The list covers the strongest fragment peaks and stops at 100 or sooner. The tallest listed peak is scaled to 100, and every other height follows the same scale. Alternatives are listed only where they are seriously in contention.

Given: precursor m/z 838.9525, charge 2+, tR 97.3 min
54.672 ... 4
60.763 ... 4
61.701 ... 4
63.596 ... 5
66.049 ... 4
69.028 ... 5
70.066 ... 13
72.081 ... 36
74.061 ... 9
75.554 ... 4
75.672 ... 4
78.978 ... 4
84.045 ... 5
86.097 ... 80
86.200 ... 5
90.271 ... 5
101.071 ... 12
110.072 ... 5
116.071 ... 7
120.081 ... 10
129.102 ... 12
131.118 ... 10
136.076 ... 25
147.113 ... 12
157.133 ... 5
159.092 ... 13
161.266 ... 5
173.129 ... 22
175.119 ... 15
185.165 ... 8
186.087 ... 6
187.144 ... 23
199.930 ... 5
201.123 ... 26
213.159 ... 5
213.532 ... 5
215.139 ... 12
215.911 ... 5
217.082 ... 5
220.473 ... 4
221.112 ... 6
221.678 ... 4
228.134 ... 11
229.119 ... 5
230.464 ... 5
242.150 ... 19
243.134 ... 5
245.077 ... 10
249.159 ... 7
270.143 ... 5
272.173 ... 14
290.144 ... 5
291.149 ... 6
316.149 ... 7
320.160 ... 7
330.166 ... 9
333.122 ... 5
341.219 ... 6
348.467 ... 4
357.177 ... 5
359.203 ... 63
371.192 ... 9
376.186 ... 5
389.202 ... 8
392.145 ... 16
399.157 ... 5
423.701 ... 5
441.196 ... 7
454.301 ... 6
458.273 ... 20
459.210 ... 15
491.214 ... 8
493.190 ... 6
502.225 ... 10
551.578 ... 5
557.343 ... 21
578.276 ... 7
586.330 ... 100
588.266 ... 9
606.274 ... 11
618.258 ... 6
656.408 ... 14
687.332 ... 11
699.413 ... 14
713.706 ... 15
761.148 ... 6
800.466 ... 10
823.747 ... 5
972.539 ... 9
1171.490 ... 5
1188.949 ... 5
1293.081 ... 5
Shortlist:
- TLDEFVATTIPSQVR [probable]
Modifications: none; Theoretical neutral mass: 1675.8781 Da; Cleavages seen: 9 of 14; Source protein: Glycine cleavage system P protein (CNAG_01594, J9VU52); Organism: Cryptococcus neoformans; Measured neutral mass: 1675.890 Da; Residues whose order the peaks leave open: T1-L2, A7-T8, P11-V14
Assigned peaks: 175.119 y1, 586.330 y5, 699.413 y6, 800.466 y7, 972.539 y9, 215.139 b2, 330.166 b3, 459.210 b4, 606.274 b5, 441.196 b4-H2O, 588.266 b5-H2O, 687.332 b6-H2O, 74.061 a1, 187.144 a2, 376.186 internal EFV, 392.145 internal DEF, 491.214 internal DEFV, 70.066 imm(P), 72.081 imm(V), 84.045 imm(E-H2O), 86.097 imm(L/I), 101.071 imm(Q), 120.081 imm(F)
Looks chimeric with: SLDTDEFNVVVVSPR [z=2] - 201.123 b2, 272.173 y2, 316.149 b3, 359.203 y3, 458.273 y4, 557.343 y5, 656.408 y6

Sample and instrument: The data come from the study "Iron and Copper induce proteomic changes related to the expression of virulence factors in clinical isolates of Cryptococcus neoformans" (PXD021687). This one is from Cryptococcus neoformans VNI. Conditions of this sample: strain: clinical isolate 2807 (VNI); material: cytoplasmic protein extract of yeast cells; medium: minimal medium. Proteolysis: trypsin. The mass spectrometer used for acquisition was Q Exactive HF.